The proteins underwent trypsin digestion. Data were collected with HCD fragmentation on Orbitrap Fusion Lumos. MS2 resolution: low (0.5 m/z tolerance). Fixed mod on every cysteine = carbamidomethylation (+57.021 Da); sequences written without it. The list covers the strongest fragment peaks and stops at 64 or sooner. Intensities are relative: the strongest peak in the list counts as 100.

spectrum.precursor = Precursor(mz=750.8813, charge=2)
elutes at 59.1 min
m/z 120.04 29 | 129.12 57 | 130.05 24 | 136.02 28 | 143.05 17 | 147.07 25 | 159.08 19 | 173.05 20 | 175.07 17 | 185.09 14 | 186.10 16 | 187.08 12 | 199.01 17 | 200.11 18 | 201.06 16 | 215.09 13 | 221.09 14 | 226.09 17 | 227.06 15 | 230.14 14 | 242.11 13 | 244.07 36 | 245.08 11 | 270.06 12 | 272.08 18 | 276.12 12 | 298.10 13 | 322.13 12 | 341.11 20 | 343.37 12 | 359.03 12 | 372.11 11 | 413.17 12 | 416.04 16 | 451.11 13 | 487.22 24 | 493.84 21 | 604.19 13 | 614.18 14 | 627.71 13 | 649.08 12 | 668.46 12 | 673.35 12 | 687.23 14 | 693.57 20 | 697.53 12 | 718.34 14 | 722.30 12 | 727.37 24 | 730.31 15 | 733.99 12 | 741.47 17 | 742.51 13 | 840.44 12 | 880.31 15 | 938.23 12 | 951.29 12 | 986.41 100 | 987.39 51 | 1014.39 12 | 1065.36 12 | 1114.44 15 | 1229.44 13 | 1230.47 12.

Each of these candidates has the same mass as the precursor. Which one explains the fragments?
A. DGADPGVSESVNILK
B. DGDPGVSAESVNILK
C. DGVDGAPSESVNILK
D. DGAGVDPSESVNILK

Candidate C: DGVDGAPSESVNILK.

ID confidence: 99%
Identified fragments:
y(1)-H2O+: 129.12
y(1)+: 147.07
b(2)+: 173.05
y(2)-H2O+: 242.11
a(3)+: 244.07
b(3)+: 272.08
a(4)+: 359.03
y(4)+ or a(6)+: 487.22
y(9)++: 493.84
y(6)+: 673.35
y(14)++: 693.57
y(9)+: 986.41
y(9)+ isotope: 987.39
b(11)+: 1014.39
y(11)+: 1114.44